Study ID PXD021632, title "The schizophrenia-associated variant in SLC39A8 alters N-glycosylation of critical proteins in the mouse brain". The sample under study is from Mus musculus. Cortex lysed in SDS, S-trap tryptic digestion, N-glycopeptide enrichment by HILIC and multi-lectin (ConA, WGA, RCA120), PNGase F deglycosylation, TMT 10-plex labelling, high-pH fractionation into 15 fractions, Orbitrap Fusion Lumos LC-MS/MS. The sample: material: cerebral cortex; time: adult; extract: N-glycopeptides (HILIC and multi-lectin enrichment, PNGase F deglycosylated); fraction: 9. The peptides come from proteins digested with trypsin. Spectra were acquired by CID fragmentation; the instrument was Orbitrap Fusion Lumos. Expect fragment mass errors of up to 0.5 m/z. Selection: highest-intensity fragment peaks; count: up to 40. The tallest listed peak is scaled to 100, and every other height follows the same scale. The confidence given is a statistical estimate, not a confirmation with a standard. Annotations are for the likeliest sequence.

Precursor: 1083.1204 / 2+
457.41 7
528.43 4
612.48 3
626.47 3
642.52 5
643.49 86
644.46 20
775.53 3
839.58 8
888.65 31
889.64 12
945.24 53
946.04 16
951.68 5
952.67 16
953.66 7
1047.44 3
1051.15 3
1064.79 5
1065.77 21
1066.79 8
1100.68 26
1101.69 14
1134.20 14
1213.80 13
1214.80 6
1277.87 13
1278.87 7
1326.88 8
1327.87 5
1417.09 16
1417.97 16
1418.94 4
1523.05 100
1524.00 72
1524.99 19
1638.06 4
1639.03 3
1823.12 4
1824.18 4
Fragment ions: 457.41 b2; 528.43 b3; 626.47 b4-NH3; 643.49 b4; 644.46 b4 13C; 775.53 y7; 839.58 b6; 888.65 y8; 889.64 y8 13C; 952.67 b7; 953.66 b7 13C; 1065.77 b8; 1066.79 b8 13C; 1100.68 y10; 1101.69 y10 13C; 1213.80 y11; 1214.80 y11 13C; 1277.87 b10; 1278.87 b10 13C; 1326.88 y12; 1327.87 y12 13C; 1523.05 y14; 1524.00 y14 13C; 1638.06 y15; 1639.03 y15 13C; 1823.12 y17; 1824.18 y17 13C
Candidate: (+229.16)-INADPVLLPN(+0.98)ITLGSEIR 98%
Modifications: a TMT 6/10/11-plex tag on the N-terminus and deamidation on N10 | Elemental formula: C94[13C]4H166N23[15N]O30 | Precursor error: -2.0 ppm | Matched intensity: 76% | Protein match: Metabotropic glutamate receptor 1 (Grm1, P97772) | Residues: 89-106 | Neutral mass: 2164.226 Da